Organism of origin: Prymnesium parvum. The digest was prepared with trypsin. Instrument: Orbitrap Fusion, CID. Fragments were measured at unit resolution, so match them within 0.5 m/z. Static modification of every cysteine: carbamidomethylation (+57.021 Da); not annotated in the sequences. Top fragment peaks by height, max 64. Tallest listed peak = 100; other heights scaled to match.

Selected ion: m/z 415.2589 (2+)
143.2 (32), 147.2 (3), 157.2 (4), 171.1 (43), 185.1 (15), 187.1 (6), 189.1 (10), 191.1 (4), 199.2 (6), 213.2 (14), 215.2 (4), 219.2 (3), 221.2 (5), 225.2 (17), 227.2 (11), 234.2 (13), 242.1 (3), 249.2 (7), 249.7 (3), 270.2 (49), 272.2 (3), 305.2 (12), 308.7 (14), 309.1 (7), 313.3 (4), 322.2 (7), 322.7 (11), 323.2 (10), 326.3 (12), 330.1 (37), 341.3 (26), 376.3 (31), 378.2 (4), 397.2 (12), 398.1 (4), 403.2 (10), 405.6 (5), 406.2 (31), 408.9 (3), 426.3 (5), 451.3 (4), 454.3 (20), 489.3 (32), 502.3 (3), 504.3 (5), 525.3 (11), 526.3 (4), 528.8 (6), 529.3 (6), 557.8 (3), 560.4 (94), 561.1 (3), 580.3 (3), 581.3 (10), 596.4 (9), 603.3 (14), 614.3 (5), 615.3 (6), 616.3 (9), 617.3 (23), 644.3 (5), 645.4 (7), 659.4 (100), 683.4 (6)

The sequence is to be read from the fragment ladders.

The uncharged mass of the precursor at m/z 415.2589 (2+) is 828.503 Da.

Start at 19.018 (water plus a proton) and follow the y series from the C-terminus:
y1 147.2: +128.2 = K/Q
y2 234.2: +87.0 = S
y3 305.2: +71.0 = A
y4 376.3: +71.1 = A
y5 489.3: +113.0 = L/I
y6 560.4: +71.1 = A
y7 659.4: +99.0 = V
Mass difference, last y ion to MH+: 170.1 = a gap (could be A + V, or G + L/I, in either order)

We read the b series from the N-terminus, starting from a proton (1.007):
b2 171.1: +170.1 = a gap (could be A + V, or G + L/I, in either order)
b3 270.2: +99.1 = V
b4 341.3: +71.1 = A
b5 454.3: +113.0 = L/I
b6 525.3: +71.0 = A
b7 596.4: +71.1 = A
b8 683.4: +87.0 = S
From the last b ion to the whole peptide (MH+ - H2O): 128.1 = K/Q

From these steps alone: <gap 170.1>VALAAS(K/Q). Read L as L or I.

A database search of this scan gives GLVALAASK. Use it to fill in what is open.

170.1 Da is GL, whose residues add up to 170.106.
Peptide mass: 828.507 Da (calculated).

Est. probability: 0.99
Identified fragments: y1 at 147.2, y2 at 234.2, y3 at 305.2, y4 at 376.3, y5 at 489.3, y6 at 560.4, y7 at 659.4, y7²⁺ at 330.1, b2 at 171.1, b3 at 270.2, b4 at 341.3, b5 at 454.3, b6 at 525.3, b7 at 596.4, b8 at 683.4, b4-H2O at 323.2, a2 at 143.2, a5 at 426.3, precursor-H2O²⁺ at 406.2, b6 isotope at 526.3